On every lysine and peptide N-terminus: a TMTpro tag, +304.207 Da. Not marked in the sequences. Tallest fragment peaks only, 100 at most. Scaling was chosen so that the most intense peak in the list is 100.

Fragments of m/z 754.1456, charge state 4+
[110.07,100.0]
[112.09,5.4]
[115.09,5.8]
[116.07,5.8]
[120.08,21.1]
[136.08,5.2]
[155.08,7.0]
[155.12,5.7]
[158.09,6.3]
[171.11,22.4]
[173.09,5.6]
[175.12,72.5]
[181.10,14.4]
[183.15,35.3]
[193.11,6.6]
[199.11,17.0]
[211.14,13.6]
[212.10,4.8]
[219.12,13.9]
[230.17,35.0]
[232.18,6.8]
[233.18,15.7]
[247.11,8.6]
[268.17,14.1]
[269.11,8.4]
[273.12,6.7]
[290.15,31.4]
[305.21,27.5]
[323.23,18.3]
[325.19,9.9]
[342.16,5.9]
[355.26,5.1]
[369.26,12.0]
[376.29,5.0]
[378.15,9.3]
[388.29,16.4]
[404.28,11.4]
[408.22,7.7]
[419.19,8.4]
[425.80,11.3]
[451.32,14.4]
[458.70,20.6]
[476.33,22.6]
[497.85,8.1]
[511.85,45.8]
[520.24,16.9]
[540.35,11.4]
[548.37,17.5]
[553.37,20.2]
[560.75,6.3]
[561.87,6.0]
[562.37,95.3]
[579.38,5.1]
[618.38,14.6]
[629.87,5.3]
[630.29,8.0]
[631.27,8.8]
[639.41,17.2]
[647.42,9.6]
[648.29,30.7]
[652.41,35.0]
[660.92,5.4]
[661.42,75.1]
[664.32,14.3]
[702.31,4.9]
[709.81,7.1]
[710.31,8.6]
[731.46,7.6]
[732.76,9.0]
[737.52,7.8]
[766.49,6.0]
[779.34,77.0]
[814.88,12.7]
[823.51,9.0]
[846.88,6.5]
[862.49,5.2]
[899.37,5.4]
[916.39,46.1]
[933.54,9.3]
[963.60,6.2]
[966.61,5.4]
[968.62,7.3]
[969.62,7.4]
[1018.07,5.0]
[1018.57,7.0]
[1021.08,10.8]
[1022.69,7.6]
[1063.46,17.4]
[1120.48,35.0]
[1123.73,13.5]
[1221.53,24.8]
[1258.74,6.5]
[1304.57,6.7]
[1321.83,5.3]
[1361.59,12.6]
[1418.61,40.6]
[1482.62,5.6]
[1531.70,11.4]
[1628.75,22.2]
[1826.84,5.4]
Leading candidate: KLTATPTPLGGM[+15.9949]TGFHMQTEDR (prob. 99%)
Monoisotopic mass: 3012.5658 Da; Error: -4.1 ppm; Backbone bonds with an ion: 18 of 21; Protein: Splicing factor 3B subunit 1 (SF3B1, O75533); Residues: 430-451; Organism: Homo sapiens
Peak annotations: {"110.07": "H immonium", "112.09": "R-NH3 immonium", "120.08": "F immonium", "155.08": "int. TA-H2O", "158.09": "y1-NH3", "171.11": "int. LG", "173.09": "int. TA", "175.12": "y1", "181.10": "int. TP-H2O", "183.15": "int. PL-CO", "199.11": "int. TP", "211.14": "int. PL", "268.17": "int. PLG", "269.11": "int. HM", "273.12": "y2-NH3", "290.15": "y2", "305.21": "cleaved tag", "325.19": "int. PLGG", "342.16": "int. GFH", "369.26": "b1++", "419.19": "y3", "425.80": "b2++", "458.70": "y7++", "476.33": "b3++", "511.85": "b4++", "520.24": "y4", "553.37": "b5-H2O++", "560.75": "y9++", "562.37": "b5++", "630.29": "y5-H2O", "631.27": "y5-NH3", "648.29": "y5", "652.41": "b7-H2O++", "661.42": "b7++", "737.52": "b1", "766.49": "b9++", "779.34": "y6", "814.88": "y15-CH4SO++", "823.51": "b11++", "846.88": "y15++", "899.37": "y7-NH3", "916.39": "y7", "1022.69": "b4", "1063.46": "y8", "1120.48": "y9", "1123.73": "b5", "1221.53": "y10", "1304.57": "y11-CH4SO", "1321.83": "b7", "1361.59": "y12-CH4SO", "1418.61": "y13-CH4SO", "1482.62": "y13", "1531.70": "y14-CH4SO", "1628.75": "y15-CH4SO", "1826.84": "y17-CH4SO"}

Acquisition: The sample was taken from Homo sapiens. The sample: strain: LNCaP; material: nuclear lysate. Cleavage enzyme: trypsin. Recorded with HCD fragmentation (instrument: Orbitrap Exploris 480).